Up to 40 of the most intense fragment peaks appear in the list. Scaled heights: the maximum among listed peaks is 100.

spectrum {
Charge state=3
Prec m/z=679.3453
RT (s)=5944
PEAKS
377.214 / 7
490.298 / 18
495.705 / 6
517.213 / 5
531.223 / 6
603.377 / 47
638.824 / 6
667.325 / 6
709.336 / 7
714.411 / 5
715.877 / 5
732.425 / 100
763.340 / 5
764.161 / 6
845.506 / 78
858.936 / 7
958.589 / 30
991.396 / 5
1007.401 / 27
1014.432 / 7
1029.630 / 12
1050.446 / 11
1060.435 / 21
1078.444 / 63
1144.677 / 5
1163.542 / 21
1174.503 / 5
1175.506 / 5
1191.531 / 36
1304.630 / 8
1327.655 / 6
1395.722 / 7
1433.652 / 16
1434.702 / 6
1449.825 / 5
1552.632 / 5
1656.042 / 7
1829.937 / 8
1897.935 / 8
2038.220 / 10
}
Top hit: SM[Oxidation]KGAGTNEDALIEILTTR (prob. 99%)
Mods: oxidation on M2
Elemental formula: C84H146N24O32S
Calculated monoisotopic mass: 2035.0256 Da
Mass error: -5.6 ppm
Explained intensity: 80%
Backbone bonds with an ion: 8 of 18
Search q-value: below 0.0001
Taxon: Homo sapiens
Order not fixed by the main ion series: S1-N8, E9-D10, T17-R19
Fragment annotation: 732.43 is y6, 845.51 is y7, 1078.44 is b11, 603.38 is y5, 1191.53 is b12, 958.59 is y8, 1007.40 is b10, 1163.54 is a12, 1060.44 is b11-18, 490.30 is y4, 1433.65 is b14, 1029.63 is y9, 1050.45 is a11, 1304.63 is b13, 377.21 is y3, 531.22 is b6-17, 763.34 is b8, 1175.51 is b12-17 isotope, 714.41 is y6-18, 1174.50 is b12-17

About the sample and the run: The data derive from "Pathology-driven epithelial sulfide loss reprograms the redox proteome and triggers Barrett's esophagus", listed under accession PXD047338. Species sampled: Homo sapiens. Recorded for this sample: material: esophageal biopsy. Proteolysis: trypsin. The instrument in this experiment was timsTOF Pro 2.